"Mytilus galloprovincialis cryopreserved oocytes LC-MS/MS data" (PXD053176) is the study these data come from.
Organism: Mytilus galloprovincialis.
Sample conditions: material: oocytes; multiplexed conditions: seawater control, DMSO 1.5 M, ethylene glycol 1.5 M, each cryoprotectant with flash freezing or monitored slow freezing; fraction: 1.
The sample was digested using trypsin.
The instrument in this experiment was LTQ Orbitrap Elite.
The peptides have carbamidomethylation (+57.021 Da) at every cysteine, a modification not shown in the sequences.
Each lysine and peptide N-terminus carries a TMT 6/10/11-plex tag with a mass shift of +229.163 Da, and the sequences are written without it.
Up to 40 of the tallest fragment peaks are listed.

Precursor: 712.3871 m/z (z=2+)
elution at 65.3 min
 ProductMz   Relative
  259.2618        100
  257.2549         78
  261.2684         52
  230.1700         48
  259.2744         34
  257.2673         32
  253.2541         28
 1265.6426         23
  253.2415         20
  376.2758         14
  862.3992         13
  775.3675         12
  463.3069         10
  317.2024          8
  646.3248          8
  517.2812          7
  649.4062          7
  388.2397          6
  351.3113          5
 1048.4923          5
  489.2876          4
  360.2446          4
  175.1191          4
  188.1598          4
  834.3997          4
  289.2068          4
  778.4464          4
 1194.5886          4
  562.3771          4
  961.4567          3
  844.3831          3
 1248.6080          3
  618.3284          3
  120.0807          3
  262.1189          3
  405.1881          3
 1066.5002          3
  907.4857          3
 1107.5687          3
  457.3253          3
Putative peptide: SAEEESVSK
Estimated confidence: 99%
Modifications: only the fixed ones; Monoisotopic mass: 1422.7608 Da; Intensity explained: 31%; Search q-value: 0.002; Protein match: Myosin heavy chain (MGAL_10B062845, A0A8B6EPW8); Specificity: one end was not made by the enzyme; Residues whose order the peaks leave open: none
Peaks accounted for: 230.1700 is intact tag, 289.2068 is a1, 317.2024 is b1, 360.2446 is a2, 376.2758 is y1, 388.2397 is b2, 463.3069 is y2, 489.2876 is a3, 517.2812 is b3, 562.3771 is y3, 618.3284 is a4, 646.3248 is b4, 649.4062 is y4, 775.3675 is b5, 778.4464 is y5, 834.3997 is a6, 844.3831 is b6-H2O, 862.3992 is b6, 907.4857 is y6, 961.4567 is b7, 1048.4923 is b8, 1107.5687 is y8